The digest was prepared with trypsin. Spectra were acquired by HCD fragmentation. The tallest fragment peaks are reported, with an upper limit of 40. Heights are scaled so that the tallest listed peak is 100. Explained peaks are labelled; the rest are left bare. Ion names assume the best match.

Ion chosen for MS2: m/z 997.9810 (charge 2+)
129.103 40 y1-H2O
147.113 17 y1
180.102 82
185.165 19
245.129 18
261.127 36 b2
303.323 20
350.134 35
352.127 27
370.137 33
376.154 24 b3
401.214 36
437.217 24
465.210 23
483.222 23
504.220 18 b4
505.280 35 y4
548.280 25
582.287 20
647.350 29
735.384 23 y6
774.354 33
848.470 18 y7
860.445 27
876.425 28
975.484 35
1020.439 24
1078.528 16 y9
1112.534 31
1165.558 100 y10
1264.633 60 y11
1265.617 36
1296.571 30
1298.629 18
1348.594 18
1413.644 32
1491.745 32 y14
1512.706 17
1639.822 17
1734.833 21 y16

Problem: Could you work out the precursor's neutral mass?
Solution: 1993.947 Da, which is the difference m/z − 1.00728 multiplied by 2.

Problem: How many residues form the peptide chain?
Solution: Residues: 18.

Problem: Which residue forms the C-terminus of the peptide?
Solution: Lysine, written K.

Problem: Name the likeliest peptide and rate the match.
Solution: IM(+15.99)DQGGLVSDDIMVNMIK 99%